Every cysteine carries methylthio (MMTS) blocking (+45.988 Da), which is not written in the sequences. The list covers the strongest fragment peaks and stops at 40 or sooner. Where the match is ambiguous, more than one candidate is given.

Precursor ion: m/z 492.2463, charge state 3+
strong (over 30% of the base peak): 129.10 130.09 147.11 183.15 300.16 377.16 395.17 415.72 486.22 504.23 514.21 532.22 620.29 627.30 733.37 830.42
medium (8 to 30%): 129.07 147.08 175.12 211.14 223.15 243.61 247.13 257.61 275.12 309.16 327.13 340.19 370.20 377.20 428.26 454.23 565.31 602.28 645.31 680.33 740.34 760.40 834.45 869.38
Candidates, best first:
  EQHHIPLENTEK (0.99)
PTMs: none
Chemical formula: C63H99N19O22
Explained intensity: 73%
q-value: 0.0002
Precursor neutral mass: 1473.717 Da
Ion assignments:
y1-H2O+ 129.10
y1-NH3+ 130.09
y1+ 147.11
int(IP-CO) 183.15
int(IP) 211.14
int(HH-CO) 247.13
b4-H2O++ 257.61
int(HH) 275.12
int(PLE) 340.19
b3-H2O+ 377.16
y3+ 377.20
b3+ 395.17
y7++ 415.72
int(PLEN) 454.23
a4+ 504.23
b4-H2O+ 514.21
b4+ 532.22
y5-H2O+ 602.28
y5+ 620.29
b5-H2O+ 627.30
b5+ 645.31
y6+ 733.37
y7+ 830.42

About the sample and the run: Organism: Marchantia polymorpha. The digestion used trypsin. Fragmentation was carried out by HCD, with Orbitrap Exploris 480 as the instrument.